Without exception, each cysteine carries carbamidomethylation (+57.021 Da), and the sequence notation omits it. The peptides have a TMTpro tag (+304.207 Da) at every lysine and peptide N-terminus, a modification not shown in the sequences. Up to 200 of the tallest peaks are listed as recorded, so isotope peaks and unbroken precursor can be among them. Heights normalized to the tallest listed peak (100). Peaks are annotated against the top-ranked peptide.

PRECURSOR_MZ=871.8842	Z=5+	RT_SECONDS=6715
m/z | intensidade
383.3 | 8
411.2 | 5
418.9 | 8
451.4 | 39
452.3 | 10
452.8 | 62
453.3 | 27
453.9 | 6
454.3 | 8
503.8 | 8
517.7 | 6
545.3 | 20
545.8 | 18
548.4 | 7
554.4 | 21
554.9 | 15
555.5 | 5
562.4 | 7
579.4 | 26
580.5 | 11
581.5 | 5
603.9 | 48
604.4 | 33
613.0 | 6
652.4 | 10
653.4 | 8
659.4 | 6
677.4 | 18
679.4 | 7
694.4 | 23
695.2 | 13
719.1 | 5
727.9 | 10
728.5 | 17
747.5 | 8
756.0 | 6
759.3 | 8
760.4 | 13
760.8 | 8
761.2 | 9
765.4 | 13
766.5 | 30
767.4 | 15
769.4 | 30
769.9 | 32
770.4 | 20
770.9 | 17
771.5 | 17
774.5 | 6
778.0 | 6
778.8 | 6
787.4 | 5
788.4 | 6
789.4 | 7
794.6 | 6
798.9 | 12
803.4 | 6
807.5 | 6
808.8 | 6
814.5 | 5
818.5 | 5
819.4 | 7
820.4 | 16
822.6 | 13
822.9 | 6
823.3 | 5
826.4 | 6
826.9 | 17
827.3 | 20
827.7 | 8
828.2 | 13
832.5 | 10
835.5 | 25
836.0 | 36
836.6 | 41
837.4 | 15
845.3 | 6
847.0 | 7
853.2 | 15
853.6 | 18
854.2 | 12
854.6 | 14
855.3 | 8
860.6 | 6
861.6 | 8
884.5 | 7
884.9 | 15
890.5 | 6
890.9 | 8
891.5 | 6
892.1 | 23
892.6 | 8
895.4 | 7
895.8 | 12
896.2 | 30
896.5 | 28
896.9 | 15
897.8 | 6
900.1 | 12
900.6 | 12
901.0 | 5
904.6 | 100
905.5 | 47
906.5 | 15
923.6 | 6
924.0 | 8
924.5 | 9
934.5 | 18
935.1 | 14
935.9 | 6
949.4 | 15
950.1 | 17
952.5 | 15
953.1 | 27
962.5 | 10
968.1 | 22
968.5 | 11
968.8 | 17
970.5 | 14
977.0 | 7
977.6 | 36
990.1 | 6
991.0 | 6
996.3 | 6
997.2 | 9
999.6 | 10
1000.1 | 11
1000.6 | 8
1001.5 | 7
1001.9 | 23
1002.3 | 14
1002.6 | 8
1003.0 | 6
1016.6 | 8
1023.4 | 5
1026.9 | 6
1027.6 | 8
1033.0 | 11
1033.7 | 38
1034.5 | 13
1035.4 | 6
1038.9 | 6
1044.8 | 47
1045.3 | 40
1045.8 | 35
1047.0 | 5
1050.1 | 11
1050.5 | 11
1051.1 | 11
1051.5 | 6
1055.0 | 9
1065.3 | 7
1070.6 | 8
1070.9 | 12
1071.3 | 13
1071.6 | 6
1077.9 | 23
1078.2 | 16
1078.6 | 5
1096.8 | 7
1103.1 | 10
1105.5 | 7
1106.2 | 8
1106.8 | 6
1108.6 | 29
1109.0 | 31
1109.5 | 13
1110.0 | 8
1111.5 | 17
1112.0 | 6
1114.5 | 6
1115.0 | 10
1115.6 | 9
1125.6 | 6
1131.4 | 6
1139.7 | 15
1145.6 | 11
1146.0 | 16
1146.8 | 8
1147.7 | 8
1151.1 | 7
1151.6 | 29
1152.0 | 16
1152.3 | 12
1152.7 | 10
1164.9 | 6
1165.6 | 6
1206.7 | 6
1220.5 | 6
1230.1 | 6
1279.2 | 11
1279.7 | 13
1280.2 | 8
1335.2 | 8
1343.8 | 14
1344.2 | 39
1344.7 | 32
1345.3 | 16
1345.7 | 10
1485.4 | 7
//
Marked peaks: y1 (451.4), y2 (579.4), y3 (694.4), y4 (807.5), y5 (904.6), y5^2+ (452.8), y6 (1033.7), y18^3+ (896.2), y22^3+ (1044.8), b3 (652.4), b4 (765.4), b5 (836.6), b6 (923.6), b18^2+ (1279.2), y2-NH3 (562.4), y6-NH3 (1016.6), b4-H2O (747.5), y3-NH3 or b10^2+ (677.4), y1 isotope (452.3), y2 isotope (580.5), y3 isotope (695.2), b5 isotope (837.4), y5 isotope (905.5), y6 isotope (1034.5)
ID: YIAIASTTVETTDPEKEVEPALELLEPIDQK - 99%
Share of listed intensity explained: 22%
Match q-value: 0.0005
Neutral mass: 4354.385 Da

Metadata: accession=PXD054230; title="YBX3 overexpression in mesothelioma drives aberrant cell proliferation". organism=Homo sapiens. Experimental condition: material: cultured cells; mixed conditions: mesothelioma patient-derived cell lines 7T, 8T, 13T and healthy primary control cells. The enzyme used for digestion was trypsin. Instrument = Orbitrap Fusion Lumos; fragmentation = CID. The fragment scans are low resolution (about ±0.5 m/z).